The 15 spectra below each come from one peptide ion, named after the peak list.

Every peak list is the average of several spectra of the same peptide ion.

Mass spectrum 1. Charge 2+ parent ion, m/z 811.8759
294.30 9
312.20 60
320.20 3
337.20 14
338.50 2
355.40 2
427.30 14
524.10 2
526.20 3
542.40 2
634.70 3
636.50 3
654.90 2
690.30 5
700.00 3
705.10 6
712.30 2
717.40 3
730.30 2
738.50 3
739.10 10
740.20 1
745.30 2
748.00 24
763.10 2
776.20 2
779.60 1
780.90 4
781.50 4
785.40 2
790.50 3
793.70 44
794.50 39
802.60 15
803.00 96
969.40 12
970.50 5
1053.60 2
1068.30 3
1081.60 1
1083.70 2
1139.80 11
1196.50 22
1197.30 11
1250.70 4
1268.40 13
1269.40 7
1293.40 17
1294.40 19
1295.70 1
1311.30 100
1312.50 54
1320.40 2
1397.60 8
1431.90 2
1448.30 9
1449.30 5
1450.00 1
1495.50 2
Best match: KPEEGIYTYDDHR
Assignment confidence: almost certain, 99%
Elemental formula: C71H103N19O25; Intensity explained: 72%; Bonds covered: 8 of 12; Protein's organism: Schizosaccharomyces pombe; Residues whose order the peaks leave open: E4-I6, Y7-T8, H12-R13
Fragment annotation: y2-H2O 294.30 | y2 312.20 | b3-H2O 337.20 | b3 355.40 | y3 427.30 | y10++ 634.70 | b6-H2O 636.50 | y11-H2O++ 690.30 | y5 705.10 | y12++ 748.00 | precursor-H2O++ 803.00 | y7 969.40 | y7 isotope 970.50 | a9 1053.60 | b9 1081.60 | b10 1196.50 | b10 isotope 1197.30 | y10-H2O 1250.70 | y10 1268.40 | y10 isotope 1269.40 | b11-H2O 1293.40 | b11-NH3 1294.40 | b11 1311.30 | b11 isotope 1312.50 | y11 1397.60

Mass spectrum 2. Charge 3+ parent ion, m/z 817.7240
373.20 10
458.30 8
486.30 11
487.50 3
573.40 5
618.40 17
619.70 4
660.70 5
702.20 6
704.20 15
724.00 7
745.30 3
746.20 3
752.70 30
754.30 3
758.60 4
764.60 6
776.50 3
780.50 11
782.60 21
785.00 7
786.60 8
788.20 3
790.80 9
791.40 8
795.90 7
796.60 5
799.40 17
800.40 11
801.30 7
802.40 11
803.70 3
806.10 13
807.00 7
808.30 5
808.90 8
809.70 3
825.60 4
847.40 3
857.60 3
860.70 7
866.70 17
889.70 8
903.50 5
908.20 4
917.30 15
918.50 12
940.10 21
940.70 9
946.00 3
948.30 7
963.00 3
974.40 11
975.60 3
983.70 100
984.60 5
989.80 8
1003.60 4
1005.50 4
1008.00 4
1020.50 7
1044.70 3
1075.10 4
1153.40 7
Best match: Q[Gln->pyro-Glu]FNISFDIGQYSEHAIGSGNGVK
Assignment confidence: almost certain, 99%
Elemental formula: C109H159N29O36; Intensity explained: 45%; Bonds covered: 11 of 22; Protein's organism: Schizosaccharomyces pombe; Residues whose order the peaks leave open: Q1-N3, Q10-H14, A15-I16, S18-N20, G21-K23
Fragment annotation: b3 373.20 | b4 486.30 | b5 573.40 | y7 618.40 | y14++ 724.00 | y15++ 752.70 | y9 802.40 | y16++ 808.90 | b14++ 825.60 | y17++ 866.70 | b16++ 917.30 | y18++ 940.10 | b17++ 946.00 | y19++ 983.70 | b9 1005.50 | b20++ 1075.10

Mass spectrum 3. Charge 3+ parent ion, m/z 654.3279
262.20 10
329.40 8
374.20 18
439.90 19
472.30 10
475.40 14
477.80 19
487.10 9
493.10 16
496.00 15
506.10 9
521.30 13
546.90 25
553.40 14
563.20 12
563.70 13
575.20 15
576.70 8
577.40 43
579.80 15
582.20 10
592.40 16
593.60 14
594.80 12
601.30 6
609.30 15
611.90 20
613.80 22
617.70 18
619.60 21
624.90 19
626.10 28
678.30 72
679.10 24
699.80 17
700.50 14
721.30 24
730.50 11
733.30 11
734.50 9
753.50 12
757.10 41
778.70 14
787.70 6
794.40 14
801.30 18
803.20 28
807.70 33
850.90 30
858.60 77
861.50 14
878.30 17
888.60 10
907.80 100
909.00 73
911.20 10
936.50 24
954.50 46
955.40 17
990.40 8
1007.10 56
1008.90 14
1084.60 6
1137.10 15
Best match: LFLFNNEEFEDGFLVK
Assignment confidence: almost certain, 99%
Elemental formula: C94H133N19O27; Intensity explained: 34%; Bonds covered: 8 of 15; Protein's organism: Schizosaccharomyces pombe; Residues whose order the peaks leave open: L1-F2, N5-E8, F9-E10, G12-L14
Fragment annotation: b3 374.20 | y8++ 477.80 | b4 521.30 | y5 563.20 | y6 678.30 | b11++ 699.80 | y12++ or a6 721.30 | y13++ 794.40 | y14++ 850.90 | b14++ 858.60 | b15++ 907.80 | y8 954.50 | y8 isotope 955.40 | b8-NH3 990.40

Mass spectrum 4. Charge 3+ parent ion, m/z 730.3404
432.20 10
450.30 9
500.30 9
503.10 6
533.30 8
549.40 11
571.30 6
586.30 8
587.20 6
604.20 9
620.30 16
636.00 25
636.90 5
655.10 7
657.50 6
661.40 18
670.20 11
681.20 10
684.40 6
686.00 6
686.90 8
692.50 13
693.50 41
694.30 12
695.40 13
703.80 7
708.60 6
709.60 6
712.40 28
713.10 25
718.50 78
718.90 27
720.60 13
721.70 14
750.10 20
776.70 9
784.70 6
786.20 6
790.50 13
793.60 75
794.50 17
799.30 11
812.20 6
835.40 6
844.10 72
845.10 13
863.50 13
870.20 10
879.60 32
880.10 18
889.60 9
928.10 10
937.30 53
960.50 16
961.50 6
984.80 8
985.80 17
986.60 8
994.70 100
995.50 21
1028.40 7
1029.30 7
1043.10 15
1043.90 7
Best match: NSDDATSLDNGHVGSVAVTSSR
Assignment confidence: almost certain, 99%
Elemental formula: C86H141N29O38; Intensity explained: 47%; Bonds covered: 12 of 21; Protein's organism: Schizosaccharomyces pombe; Residues whose order the peaks leave open: N1-S2, N10-V13, G14-V16, T19-R22
Fragment annotation: b4 or y4-H2O 432.20 | y4 450.30 | b5 503.10 | y5 549.40 | b6-H2O 586.30 | b6 604.20 | y6 620.30 | y13++ 636.00 | b14++ or y21+++ 692.50 | y14++ 693.50 | y15++ 750.10 | y16++ 793.60 | y17++ 844.10 | y9 863.50 | y18++ 879.60 | y19++ 937.30 | y20++ 994.70

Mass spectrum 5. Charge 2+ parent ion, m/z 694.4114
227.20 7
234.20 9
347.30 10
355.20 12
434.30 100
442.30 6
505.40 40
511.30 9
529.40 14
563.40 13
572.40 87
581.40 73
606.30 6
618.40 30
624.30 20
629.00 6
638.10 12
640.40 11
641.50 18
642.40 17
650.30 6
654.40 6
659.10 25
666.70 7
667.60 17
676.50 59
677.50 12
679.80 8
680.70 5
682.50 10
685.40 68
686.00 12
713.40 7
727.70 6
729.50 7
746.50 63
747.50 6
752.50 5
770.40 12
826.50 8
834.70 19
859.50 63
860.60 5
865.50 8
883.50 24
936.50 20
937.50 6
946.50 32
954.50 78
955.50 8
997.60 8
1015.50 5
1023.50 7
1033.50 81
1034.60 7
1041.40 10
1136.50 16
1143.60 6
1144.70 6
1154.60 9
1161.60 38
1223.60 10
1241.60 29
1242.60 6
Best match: ILQSSIQIASLSK
Assignment confidence: almost certain, 99%
Elemental formula: C61H110N16O20; Intensity explained: 78%; Bonds covered: 12 of 12; Protein's organism: Schizosaccharomyces pombe; Residues whose order the peaks leave open: none
Fragment annotation: b2 227.20 | y2 234.20 | y3 347.30 | b3 355.20 | y4 434.30 | b4 442.30 | y5 505.40 | b5-H2O 511.30 | b5 529.40 | y11-H2O++ 572.40 | y11++ 581.40 | y6 618.40 | b6-H2O 624.30 | y12-H2O++ 629.00 | y12++ 638.10 | b6 642.40 | precursor-H2O++ 685.40 | y7-NH3 729.50 | y7 746.50 | y7 isotope 747.50 | b7-H2O 752.50 | b7 770.40 | y8 859.50 | y8 isotope 860.60 | b8-H2O 865.50 | b8 883.50 | b9-H2O 936.50 | y9 946.50 | b9 954.50 | b9 isotope 955.50 | y10-H2O 1015.50 | b10-H2O 1023.50 | y10 1033.50 | y10 isotope 1034.60 | y11-H2O 1143.60 | y11-NH3 1144.70 | b11 1154.60 | y11 1161.60 | b12-H2O 1223.60 | b12 1241.60 | b12 isotope 1242.60

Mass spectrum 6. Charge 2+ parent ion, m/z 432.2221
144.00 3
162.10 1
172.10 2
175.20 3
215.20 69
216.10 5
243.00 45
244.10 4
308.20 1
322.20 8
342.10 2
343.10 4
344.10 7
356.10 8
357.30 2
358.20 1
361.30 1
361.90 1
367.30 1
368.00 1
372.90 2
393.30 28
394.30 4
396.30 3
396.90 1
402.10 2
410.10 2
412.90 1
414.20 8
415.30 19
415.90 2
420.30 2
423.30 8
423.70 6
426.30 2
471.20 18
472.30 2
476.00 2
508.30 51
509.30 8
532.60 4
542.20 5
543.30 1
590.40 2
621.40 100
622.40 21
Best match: NQIDAFR
Assignment confidence: almost certain, 98%
Elemental formula: C37H58N12O12; Intensity explained: 80%; Bonds covered: 5 of 6; Protein's organism: Schizosaccharomyces pombe; Residues whose order the peaks leave open: N1-Q2
Fragment annotation: y1 175.20 | a2 215.20 | b2 243.00 | y2 322.20 | b3 356.10 | b3 isotope 357.30 | y3 393.30 | y3 isotope 394.30 | precursor-H2O++ 423.30 | b4 471.20 | b4 isotope 472.30 | y4 508.30 | y4 isotope 509.30 | b5 542.20 | b5 isotope 543.30 | y5 621.40 | y5 isotope 622.40

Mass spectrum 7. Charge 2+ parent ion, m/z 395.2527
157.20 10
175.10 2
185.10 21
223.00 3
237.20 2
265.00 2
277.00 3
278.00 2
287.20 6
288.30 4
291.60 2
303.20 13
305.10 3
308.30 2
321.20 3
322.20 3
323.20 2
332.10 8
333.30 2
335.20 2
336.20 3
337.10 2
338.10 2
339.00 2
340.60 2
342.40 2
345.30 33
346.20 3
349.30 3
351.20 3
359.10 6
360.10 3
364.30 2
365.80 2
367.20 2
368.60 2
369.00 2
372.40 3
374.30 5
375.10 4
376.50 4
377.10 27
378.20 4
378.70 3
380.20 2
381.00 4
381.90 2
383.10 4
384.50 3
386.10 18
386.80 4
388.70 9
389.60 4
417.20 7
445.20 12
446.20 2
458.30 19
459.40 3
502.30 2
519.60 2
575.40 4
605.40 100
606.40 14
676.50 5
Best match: LAFIGLR
Assignment confidence: almost certain, 99%
Elemental formula: C38H64N10O8; Intensity explained: 60%; Bonds covered: 6 of 6; Residues whose order the peaks leave open: none
Fragment annotation: a2 or y1-H2O 157.20 | y1 175.10 | b2 185.10 | y5++ 303.20 | b3 332.10 | y3 345.30 | precursor-H2O++ 386.10 | b4 445.20 | b4 isotope 446.20 | y4 458.30 | y4 isotope 459.40 | b5 502.30 | y5 605.40 | y5 isotope 606.40 | y6 676.50

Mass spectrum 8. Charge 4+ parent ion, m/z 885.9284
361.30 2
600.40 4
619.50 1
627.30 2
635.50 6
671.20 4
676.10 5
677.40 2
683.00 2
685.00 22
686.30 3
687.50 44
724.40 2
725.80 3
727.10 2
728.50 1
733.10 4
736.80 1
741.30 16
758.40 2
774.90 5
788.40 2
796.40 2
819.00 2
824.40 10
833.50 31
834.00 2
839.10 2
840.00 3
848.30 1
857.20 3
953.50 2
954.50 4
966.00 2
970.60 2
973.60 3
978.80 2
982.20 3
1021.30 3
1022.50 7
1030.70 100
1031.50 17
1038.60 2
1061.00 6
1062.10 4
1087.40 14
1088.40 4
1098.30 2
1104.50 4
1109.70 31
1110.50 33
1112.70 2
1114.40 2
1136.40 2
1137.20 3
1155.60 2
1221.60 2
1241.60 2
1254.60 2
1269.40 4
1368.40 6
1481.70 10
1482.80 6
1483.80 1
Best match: NVFDIHPTESEVIPGEVEYADTPSHQNFLQK
Assignment confidence: highly likely, 90%
Elemental formula: C158H234N40O53; Intensity explained: 53%; Bonds covered: 7 of 30; Protein's organism: Schizosaccharomyces pombe; Residues whose order the peaks leave open: N1-F3, D4-E11, G15-E18, Y19-D21, T22-K31
Fragment annotation: y10++ 600.40 | b11++ 635.50 | b12++ 685.00 | y18+++ 687.50 | b13++ 741.30 | y13++ 774.90 | y22-H2O+++ or y22-NH3+++ 824.40 | y17++ 982.20 | y18++ 1030.70 | y28+++ 1061.00 | y19++ 1087.40 | b11 1269.40 | b13 1481.70 | b13 isotope 1482.80

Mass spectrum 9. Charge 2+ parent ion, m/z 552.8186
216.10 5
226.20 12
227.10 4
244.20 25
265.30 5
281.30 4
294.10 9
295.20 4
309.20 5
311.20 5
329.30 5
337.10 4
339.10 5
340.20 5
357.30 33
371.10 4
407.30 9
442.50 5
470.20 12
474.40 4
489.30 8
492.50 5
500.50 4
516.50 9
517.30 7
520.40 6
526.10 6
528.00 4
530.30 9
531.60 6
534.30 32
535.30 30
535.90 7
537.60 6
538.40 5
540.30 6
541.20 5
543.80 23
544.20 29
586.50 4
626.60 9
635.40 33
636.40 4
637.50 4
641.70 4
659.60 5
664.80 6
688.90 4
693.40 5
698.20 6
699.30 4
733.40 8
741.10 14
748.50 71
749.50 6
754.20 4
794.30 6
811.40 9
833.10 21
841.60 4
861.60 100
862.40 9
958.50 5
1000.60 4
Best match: NELLDILFK
Assignment confidence: almost certain, 99%
Elemental formula: C52H85N11O15; Intensity explained: 54%; Bonds covered: 7 of 8; Protein's organism: Schizosaccharomyces pombe; Residues whose order the peaks leave open: N1-E2
Fragment annotation: a2 216.10 | b2-H2O 226.20 | b2 244.20 | y2 294.10 | a3 329.30 | b3-H2O 339.10 | b3-NH3 340.20 | b3 357.30 | y3 407.30 | b4 470.20 | y4 520.40 | precursor-H2O++ 543.80 | y5 635.40 | y5 isotope 636.40 | y6 748.50 | y6 isotope 749.50 | b7 811.40 | y7 861.60 | y7 isotope 862.40 | b8 958.50

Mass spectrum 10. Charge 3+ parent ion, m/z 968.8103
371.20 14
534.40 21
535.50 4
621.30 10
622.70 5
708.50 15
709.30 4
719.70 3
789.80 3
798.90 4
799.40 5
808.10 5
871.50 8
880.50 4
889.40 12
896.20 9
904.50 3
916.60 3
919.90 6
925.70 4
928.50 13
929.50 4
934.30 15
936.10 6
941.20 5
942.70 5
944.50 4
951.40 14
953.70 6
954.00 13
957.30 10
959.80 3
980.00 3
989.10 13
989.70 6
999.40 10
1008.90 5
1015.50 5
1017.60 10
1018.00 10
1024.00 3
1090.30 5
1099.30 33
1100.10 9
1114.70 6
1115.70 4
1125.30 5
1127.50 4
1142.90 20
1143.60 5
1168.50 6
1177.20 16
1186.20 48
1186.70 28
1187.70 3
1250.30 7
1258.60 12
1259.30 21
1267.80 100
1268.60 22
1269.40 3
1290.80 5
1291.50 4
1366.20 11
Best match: RPPYTLASEVPSSASAYQAGYSSYPVR
Assignment confidence: highly likely, 90%
Elemental formula: C130H194N34O42; Intensity explained: 60%; Bonds covered: 12 of 26; Protein's organism: Schizosaccharomyces pombe; Residues whose order the peaks leave open: R1-A7, S8-E9, P11-A16, P25-R27
Fragment annotation: y3 371.20 | y4 534.40 | y4 isotope 535.50 | y5 621.30 | y6 708.50 | b7 799.40 | b16++ 808.10 | y7 871.50 | b17++ 889.40 | y17++ 896.20 | y8 928.50 | y8 isotope 929.50 | b18++ 953.70 | b19++ 989.10 | y9 999.40 | b9 1015.50 | b20++ 1017.60 | b21++ 1099.30 | b10 1114.70 | b10 isotope 1115.70 | y10 1127.50 | b22++ 1142.90 | b23-H2O++ 1177.20 | b23++ 1186.20 | b24-H2O++ 1258.60 | b24++ 1267.80 | y11 1290.80

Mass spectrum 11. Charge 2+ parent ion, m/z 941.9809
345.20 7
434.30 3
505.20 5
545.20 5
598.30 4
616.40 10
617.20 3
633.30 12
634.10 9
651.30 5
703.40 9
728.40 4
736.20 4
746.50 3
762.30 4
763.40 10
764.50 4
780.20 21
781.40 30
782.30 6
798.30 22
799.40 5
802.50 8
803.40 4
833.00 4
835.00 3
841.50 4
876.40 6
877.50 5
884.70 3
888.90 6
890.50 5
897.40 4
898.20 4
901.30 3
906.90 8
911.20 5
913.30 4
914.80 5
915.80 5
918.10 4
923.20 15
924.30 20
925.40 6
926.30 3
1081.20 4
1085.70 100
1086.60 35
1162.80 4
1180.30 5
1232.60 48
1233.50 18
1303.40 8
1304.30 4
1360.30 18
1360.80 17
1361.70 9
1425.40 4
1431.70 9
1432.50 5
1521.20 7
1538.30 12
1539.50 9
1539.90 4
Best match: SNSYAGAFPSVVSASLPTK
Assignment confidence: almost certain, 99%
Elemental formula: C84H131N21O28; Intensity explained: 63%; Bonds covered: 10 of 18; Protein's organism: Schizosaccharomyces pombe; Residues whose order the peaks leave open: S1-N2, S3-Y4, G6-A7, P9-V11, S15-L16, P17-K19
Fragment annotation: y3 345.20 | b4-H2O 434.30 | b5-H2O 505.20 | y5 545.20 | y6-H2O 598.30 | y6 616.40 | b7-H2O 633.30 | b7 651.30 | y7 703.40 | b8-H2O 780.20 | b8-NH3 781.40 | b8-NH3 isotope 782.30 | b8 798.30 | b8 isotope 799.40 | y8 802.50 | y8 isotope 803.40 | y17++ 841.50 | y11 1085.70 | y11 isotope 1086.60 | y12 1232.60 | y12 isotope 1233.50 | y14 1360.80 | y14 isotope 1361.70 | y15 1431.70 | y15 isotope 1432.50

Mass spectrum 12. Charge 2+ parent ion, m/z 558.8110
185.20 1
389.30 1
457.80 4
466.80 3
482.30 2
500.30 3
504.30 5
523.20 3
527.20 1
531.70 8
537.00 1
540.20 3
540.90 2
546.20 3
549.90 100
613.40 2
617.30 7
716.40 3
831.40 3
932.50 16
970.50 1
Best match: LATDVLDIEK
Assignment confidence: almost certain, 99%
Elemental formula: C49H85N11O18; Intensity explained: 88%; Bonds covered: 7 of 9; Protein's organism: Schizosaccharomyces pombe; Residues whose order the peaks leave open: L1-A2, I8-E9
Fragment annotation: b2 185.20 | y3 389.30 | y8-H2O++ 457.80 | y8++ 466.80 | b5-H2O 482.30 | b5 500.30 | y4 504.30 | precursor-H2O++ 549.90 | b6 613.40 | y5 617.30 | y6 716.40 | y7 831.40 | y8 932.50 | b9 970.50

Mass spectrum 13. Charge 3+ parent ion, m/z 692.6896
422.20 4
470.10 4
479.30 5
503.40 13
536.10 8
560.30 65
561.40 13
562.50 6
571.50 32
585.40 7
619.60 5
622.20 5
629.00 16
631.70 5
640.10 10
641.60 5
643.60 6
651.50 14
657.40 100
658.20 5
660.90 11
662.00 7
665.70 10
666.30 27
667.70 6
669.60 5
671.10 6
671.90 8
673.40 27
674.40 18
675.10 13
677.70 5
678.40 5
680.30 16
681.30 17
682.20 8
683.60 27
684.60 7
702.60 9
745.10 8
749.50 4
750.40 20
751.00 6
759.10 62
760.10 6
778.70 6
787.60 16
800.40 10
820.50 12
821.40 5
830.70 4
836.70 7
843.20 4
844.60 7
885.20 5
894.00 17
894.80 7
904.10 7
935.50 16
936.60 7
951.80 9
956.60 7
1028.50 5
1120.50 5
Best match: LRPEM[Oxidation]ISLNADFIGNVDR
Assignment confidence: almost certain, 99%
Elemental formula: C89H146N26O29S; Intensity explained: 43%; Bonds covered: 11 of 17; Protein's organism: Schizosaccharomyces pombe; Residues whose order the peaks leave open: L1-R2, P3-I6, S7-L8, N9-A10
Fragment annotation: y4 503.40 | y5 560.30 | y5 isotope 561.40 | b10++ 571.50 | b11++ 629.00 | y12++ 660.90 | y6 673.40 | b12++ 702.60 | b13++ 759.10 | b14++ 787.60 | y7 820.50 | y7 isotope 821.40 | b15++ 844.60 | b16++ 894.00 | y16++ 904.10 | y8 935.50 | y8 isotope 936.60 | b17++ 951.80 | b8 956.60 | y10 1120.50

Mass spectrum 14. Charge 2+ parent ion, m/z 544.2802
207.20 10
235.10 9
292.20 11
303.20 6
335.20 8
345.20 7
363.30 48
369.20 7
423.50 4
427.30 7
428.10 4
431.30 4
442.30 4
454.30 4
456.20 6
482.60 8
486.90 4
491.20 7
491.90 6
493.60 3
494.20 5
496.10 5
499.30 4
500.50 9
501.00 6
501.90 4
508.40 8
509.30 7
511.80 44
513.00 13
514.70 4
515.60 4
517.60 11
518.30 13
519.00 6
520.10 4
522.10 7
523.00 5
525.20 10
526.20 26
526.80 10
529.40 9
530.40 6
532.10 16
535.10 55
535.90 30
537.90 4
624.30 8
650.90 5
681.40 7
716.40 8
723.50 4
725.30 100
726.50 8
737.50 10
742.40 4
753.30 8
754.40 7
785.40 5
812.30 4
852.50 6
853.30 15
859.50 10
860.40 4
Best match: SFGAPPLDQR
Assignment confidence: highly likely, 95%
Elemental formula: C48H74N14O15; Intensity explained: 39%; Bonds covered: 4 of 9; Protein's organism: Schizosaccharomyces pombe; Residues whose order the peaks leave open: S1-F2, P5-D8, Q9-R10
Fragment annotation: a2 207.20 | b2 235.10 | b3 292.20 | y2 303.20 | a4 335.20 | b4-H2O 345.20 | b4 or y6++ 363.30 | b5-H2O 442.30 | precursor-H2O++ 535.10 | y6 725.30 | b8 785.40 | y8 853.30

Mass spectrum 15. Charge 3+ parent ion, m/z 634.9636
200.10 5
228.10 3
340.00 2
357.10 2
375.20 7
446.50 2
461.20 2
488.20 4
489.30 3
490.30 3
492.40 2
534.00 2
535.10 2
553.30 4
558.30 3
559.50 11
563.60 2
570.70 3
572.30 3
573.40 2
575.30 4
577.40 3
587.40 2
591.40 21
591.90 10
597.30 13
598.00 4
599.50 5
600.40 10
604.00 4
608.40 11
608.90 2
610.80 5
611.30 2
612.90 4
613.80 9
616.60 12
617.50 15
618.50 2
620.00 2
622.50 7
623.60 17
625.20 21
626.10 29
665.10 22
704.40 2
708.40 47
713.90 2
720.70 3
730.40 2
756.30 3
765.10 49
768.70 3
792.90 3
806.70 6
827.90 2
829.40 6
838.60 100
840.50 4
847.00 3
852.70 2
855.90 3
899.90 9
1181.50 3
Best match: NIM[Oxidation]LSFPSNEEQGHQR
Assignment confidence: highly likely, 90%
Elemental formula: C79H123N25O28S; Intensity explained: 56%; Bonds covered: 7 of 15; Protein's organism: Schizosaccharomyces pombe; Residues whose order the peaks leave open: P7-E11, Q12-R16
Fragment annotation: a2 200.10 | b2 228.10 | b3-H2O 357.10 | b3 375.20 | b4 488.20 | b5-NH3 558.30 | y14+++ 559.50 | y10++ 591.40 | y15+++ 597.30 | y5 625.20 | y11++ 665.10 | y12++ 708.40 | y13++ 765.10 | y14++ 838.60 | y10 1181.50

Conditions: Species: Schizosaccharomyces pombe. Precursor fragmentation: CID. Expect fragment mass errors of up to 0.5 m/z.